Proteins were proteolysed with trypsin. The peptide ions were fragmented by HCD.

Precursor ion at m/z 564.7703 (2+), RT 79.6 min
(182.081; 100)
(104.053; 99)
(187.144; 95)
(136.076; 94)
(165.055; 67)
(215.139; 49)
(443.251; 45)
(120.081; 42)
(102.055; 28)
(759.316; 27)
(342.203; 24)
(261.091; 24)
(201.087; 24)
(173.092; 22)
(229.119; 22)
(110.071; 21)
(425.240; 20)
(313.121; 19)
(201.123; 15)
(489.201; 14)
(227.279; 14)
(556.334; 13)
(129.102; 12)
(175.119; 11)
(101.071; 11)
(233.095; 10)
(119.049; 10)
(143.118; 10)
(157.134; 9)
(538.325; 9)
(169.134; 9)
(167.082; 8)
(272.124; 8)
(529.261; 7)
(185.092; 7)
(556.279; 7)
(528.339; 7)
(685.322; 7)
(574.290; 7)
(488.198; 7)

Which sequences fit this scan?
TIIDIMEMY
Est. probability: 99%

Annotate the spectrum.
102.055 = immonium E, 104.053 = immonium M, 136.076 = immonium Y, 182.081 = y(1)+, 187.144 = a(2)+, 201.123 = int. ID-CO, 215.139 = b(2)+, 229.119 = int. ID, 233.095 = int. ME-CO, 261.091 = int. ME, 313.121 = y(2)+, 342.203 = int. IID, 425.240 = b(4)-H2O+, 443.251 = b(4)+, 489.201 = int. DIME, 528.339 = a(5)+, 538.325 = b(5)-H2O+, 556.334 = b(5)+

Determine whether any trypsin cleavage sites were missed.
Missed sites: 0.

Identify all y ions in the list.
y1 and y2.